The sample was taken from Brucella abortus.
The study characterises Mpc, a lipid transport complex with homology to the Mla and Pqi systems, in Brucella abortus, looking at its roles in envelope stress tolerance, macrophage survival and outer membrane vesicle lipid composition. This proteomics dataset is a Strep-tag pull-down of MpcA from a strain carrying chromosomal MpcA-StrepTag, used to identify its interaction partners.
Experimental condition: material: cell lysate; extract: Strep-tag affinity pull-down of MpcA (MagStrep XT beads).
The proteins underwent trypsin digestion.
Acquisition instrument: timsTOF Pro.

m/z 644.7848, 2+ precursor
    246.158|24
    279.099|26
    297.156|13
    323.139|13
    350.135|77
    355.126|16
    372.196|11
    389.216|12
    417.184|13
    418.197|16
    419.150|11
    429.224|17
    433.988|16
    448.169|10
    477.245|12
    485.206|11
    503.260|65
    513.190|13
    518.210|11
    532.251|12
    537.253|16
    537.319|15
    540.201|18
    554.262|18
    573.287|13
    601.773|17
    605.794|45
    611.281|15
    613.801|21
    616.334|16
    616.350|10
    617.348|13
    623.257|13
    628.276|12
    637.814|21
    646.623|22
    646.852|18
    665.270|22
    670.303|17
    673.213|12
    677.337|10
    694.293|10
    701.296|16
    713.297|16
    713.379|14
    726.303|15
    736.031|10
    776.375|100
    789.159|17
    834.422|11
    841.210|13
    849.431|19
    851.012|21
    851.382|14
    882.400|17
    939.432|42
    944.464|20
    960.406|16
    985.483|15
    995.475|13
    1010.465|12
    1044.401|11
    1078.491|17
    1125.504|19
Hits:
1. YDAYC[+57.0215]IAEGAR (confidence 99%)
Elemental formula: C55H81N15O19S
Error: -0.3 ppm
Matched intensity: 33%
Cleavages seen: 7 of 10
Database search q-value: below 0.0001
Protein's organism: Brucella abortus
Fragment annotation: 246.16 [y(2)] | 503.26 [y(5)] | 616.33 [y(6)] | 776.38 [y(7)] | 939.43 [y(8)] | 1010.47 [y(9)] | 1125.50 [y(10)] | 279.10 [b(2)] | 350.14 [b(3)] | 513.19 [b(4)] | 485.21 [a(4)]